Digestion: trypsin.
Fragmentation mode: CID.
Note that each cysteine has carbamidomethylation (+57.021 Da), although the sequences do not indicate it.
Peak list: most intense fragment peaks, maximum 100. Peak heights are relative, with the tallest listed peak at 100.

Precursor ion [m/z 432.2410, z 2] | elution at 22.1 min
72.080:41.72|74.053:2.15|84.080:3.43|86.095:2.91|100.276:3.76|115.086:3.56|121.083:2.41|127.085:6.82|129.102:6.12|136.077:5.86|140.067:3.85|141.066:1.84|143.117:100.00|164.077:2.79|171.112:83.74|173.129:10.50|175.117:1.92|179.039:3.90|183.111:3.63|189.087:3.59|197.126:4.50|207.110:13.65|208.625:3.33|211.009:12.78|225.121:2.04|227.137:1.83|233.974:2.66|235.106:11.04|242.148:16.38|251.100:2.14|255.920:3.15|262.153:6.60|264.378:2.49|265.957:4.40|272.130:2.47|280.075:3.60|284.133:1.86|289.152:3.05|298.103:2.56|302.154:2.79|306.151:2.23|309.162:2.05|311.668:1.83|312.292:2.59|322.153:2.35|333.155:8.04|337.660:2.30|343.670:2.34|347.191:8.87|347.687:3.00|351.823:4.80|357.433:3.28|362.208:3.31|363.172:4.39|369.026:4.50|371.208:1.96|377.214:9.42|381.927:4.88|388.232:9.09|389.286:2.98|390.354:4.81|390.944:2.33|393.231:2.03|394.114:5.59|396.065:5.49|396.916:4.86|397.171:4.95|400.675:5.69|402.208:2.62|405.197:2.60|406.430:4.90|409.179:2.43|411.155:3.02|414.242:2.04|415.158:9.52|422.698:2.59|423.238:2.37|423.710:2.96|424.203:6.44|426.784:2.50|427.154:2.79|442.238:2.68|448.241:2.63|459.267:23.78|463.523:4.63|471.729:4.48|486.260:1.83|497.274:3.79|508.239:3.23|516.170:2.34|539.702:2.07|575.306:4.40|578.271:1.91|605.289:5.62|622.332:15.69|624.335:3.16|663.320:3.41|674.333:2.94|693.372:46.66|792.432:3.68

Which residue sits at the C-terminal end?
That is arginine (R).

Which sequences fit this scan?
1) AVAYAVNR	confident

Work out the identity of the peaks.
72.08	imm V
136.08	imm Y
143.12	a2
171.11	b2
175.12	y1
207.11	internal AY-28
235.11	internal AY
242.15	b3
272.13	y2-17
311.67	y5(2+)
347.19	y6(2+)
371.21	y3-17
388.23	y3
423.24	precursor-18(2+)
442.24	y4-17
459.27	y4
622.33	y5
693.37	y6
792.43	y7

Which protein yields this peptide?
ABC transporter substrate-binding protein (dppA, I3R0P6), residues 364 to 371.

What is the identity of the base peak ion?
The peak at m/z 143.117 is a2: the first 2 residues (AV), charge 1+, minus CO.

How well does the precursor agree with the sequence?
The calculated m/z equals 432.2403; accordingly, the error equals +1.6 ppm.